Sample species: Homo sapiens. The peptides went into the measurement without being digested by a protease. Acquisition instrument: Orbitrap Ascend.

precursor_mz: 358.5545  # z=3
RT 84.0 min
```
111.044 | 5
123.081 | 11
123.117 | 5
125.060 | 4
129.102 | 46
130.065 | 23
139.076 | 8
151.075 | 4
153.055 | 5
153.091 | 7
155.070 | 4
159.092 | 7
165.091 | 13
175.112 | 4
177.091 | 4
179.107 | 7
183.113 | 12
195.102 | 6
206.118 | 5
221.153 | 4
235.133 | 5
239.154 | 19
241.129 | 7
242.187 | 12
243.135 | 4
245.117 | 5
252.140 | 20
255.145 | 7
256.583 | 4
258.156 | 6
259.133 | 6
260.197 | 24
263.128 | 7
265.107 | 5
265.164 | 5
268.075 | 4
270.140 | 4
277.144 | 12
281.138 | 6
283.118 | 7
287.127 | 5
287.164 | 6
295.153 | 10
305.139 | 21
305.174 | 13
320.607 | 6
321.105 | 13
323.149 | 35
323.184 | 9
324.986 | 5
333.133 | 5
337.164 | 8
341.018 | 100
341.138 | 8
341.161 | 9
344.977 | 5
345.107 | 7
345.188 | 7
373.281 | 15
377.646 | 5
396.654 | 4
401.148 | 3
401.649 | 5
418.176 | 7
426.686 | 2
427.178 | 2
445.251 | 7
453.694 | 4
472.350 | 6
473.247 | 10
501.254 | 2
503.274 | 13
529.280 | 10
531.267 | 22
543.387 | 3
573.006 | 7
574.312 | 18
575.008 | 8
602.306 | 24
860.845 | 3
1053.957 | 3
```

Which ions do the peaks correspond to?
260.197 y(2)
373.281 y(3)
472.350 y(4)
543.387 y(5)
258.156 b(2)
345.188 b(3)
531.267 b(4)
602.306 b(5)
242.187 y(2)-H2O
241.129 b(2)-NH3
503.274 a(4)
574.312 a(5)
159.092 W immonium

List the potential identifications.
* TRSWAVLKL (very strong, 99%)

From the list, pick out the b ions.
b2, b3, b4 and b5.